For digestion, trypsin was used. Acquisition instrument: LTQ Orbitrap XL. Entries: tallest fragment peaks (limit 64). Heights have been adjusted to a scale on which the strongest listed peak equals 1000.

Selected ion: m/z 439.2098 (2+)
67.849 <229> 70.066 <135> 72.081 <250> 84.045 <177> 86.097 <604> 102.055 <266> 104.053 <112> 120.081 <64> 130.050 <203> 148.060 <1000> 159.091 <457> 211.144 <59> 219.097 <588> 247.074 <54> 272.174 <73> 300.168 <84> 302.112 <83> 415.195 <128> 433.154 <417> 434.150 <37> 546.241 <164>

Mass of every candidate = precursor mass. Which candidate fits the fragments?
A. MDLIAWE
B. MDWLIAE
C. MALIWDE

MDWLIAE, option B. Tally of matched b and y ions: 2 for A, 5 for B and 1 for C.

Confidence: very high, 98%
Fragment annotation: E-H2O immonium = 84.045, L/I immonium = 86.097, E immonium = 102.055, M immonium = 104.053, y1-H2O = 130.050, y1 = 148.060, W immonium = 159.091, y2 = 219.097, b2 = 247.074, WL-CO internal = 272.174, WL internal = 300.168, DW internal = 302.112, DWL internal = 415.195, b3 = 433.154, b4 = 546.241